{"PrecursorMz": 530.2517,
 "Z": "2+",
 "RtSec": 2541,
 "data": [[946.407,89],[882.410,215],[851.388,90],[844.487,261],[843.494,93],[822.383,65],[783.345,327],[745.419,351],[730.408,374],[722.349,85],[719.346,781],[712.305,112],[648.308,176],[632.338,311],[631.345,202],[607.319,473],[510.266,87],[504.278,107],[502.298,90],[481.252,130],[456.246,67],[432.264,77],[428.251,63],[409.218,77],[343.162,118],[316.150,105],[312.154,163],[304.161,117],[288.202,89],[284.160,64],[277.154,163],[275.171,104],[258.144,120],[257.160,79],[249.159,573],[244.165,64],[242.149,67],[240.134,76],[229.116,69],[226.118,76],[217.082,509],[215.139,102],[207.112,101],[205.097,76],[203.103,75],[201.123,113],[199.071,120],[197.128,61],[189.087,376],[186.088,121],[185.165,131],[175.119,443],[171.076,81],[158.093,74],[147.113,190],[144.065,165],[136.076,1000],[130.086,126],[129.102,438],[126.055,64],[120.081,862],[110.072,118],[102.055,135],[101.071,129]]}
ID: LYANM(ox)FER
Conf.: 99%
Modified residues: oxidation on M5; Theoretical neutral mass: 1058.4855 Da; Mass error: +3.1 ppm; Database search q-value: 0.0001; Protein match: Peptidyl-prolyl cis-trans isomerase FKBP4 (FKBP4, Q02790); Protein positions: 410-417; Precursor neutral mass: 1058.489 Da; Residues the ladder does not order: N4-F6
Fragment matches: 175.119: y1, 304.161: y2, 712.305: y5, 783.345: y6, 946.407: y7, 277.154: b2, 158.093: y1-NH3, 648.308: y5-CH4SO, 719.346: y6-CH4SO, 882.410: y7-CH4SO, 249.159: a2, 102.055: imm(E), 120.081: imm(F), 136.076: imm(Y)

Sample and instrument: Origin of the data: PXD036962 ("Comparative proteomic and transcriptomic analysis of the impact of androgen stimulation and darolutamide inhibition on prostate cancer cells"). Species: Homo sapiens. Sample details: strain: VCaP; material: prostate cancer cell line. The proteins underwent trypsin digestion. Mass spectrometer: Q Exactive Plus. Fragmentation method: HCD.